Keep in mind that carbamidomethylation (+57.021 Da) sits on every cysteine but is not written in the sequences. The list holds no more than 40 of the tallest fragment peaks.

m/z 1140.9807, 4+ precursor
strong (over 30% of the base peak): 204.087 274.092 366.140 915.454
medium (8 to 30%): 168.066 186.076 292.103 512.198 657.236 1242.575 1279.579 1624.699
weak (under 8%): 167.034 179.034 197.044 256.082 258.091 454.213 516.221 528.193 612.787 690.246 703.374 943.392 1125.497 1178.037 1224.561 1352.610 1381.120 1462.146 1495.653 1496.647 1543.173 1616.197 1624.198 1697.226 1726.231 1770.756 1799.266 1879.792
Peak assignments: no ion series assigned
Best hit: no confident match
Measured neutral mass: 4559.894 Da

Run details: Sample species: Homo sapiens. Recorded for this sample: material: blood plasma IgG; clinical group: healthy control. Proteins were proteolysed with trypsin. The instrument in this experiment was Orbitrap Fusion Lumos; ions were fragmented by HCD.